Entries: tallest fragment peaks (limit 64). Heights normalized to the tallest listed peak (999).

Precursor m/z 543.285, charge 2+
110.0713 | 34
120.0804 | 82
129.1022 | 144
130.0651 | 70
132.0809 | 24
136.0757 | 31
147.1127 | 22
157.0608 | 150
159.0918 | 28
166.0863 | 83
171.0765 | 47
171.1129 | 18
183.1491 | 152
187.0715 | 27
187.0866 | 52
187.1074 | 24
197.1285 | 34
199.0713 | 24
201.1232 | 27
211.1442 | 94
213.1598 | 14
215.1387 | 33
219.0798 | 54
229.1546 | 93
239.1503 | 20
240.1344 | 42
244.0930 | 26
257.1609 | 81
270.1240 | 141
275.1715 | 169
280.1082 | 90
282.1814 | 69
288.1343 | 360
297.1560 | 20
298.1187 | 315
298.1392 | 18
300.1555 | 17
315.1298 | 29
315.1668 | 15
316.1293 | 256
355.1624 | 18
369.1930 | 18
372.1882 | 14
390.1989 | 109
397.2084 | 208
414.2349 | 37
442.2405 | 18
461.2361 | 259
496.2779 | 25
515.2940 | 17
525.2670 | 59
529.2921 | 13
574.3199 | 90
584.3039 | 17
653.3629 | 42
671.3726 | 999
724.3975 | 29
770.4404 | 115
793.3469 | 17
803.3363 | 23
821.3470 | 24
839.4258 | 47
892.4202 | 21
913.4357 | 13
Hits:
#1 EWVPIADQK	99%
Modified residues: none
Theoretical neutral mass: 1084.5553 Da
Intensity explained: 71%
Cleavages seen: 7 of 8
From protein: DNA-directed RNA polymerases I and III subunit RPAC1 (rpac-40, Q9UAY9)
Position in protein: 194-202
Species: Caenorhabditis elegans
Peptide ends: one end was not made by the enzyme
Fragment annotation:
129.10: y_1-H2O
147.11: y_1
159.09: W immonium
183.15: int PI-CO
187.07: int AD
197.13: int VP
211.14: int PI
244.09: int DQ
257.16: y_2-H2O
275.17: y_2
282.18: int PIA
288.13: a_2
298.12: b_2-H2O
300.16: int IAD
315.13: int ADQ
316.13: b_2
372.19: y_3-H2O
390.20: y_3
397.21: int PIAD
461.24: y_4
525.27: int PIADQ
574.32: y_5
653.36: y_6-H2O
671.37: y_6
770.44: y_7

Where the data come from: The sample was sourced from Caenorhabditis elegans. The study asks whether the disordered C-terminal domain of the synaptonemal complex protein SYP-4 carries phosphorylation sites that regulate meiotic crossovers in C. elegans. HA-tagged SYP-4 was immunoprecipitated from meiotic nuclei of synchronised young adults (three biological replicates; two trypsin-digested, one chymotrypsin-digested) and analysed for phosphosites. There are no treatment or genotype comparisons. Sample details: strain: syp-4::ha(ie29); gfp::cosa-1(meIs8); genotype: HA-tagged SYP-4, GFP-tagged COSA-1; material: meiotic nuclei from germline; time: young adult (48 hours after L1); medium: peptone-enriched nematode growth medium with E. coli OP50; treatment: bait: anti-HA antibody (SYP-4::HA); extract: anti-HA immunoprecipitation, in-gel digestion. Enzymatic digestion was performed using chymotrypsin.